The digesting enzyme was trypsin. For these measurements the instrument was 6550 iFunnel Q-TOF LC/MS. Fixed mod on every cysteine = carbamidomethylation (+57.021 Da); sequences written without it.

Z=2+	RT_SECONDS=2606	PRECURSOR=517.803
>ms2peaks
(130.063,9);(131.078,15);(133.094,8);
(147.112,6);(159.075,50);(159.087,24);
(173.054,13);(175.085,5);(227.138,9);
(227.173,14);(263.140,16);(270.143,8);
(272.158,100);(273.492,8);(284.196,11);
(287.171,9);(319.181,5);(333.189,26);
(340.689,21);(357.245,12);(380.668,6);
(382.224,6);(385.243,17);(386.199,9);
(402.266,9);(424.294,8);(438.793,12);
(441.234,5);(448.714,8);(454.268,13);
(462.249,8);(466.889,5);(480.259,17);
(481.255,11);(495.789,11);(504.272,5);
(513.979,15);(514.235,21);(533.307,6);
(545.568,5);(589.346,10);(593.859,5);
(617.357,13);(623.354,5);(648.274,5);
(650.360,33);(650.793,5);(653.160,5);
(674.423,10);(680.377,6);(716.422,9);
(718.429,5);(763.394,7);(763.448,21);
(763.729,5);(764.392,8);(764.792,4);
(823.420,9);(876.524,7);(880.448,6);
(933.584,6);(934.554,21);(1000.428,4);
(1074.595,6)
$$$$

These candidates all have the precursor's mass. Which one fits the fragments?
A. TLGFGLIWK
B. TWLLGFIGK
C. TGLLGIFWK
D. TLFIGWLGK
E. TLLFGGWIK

The answer is C, TGLLGIFWK. Count the b and y ions that match: 5 for A, 1 for B, 10 for C, 1 for D and 1 for E.

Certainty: confident, 99%
Annotated peaks: 272.16 -> b3, 159.08 -> b2, 650.36 -> y5, 333.19 -> y2, 763.45 -> y6, 385.24 -> b4, 480.26 -> y3, 131.08 -> a2, 357.25 -> a4, 284.20 -> int(GLL), 462.25 -> y3-18, 876.52 -> y7, 147.11 -> y1, 382.22 -> y6(2+)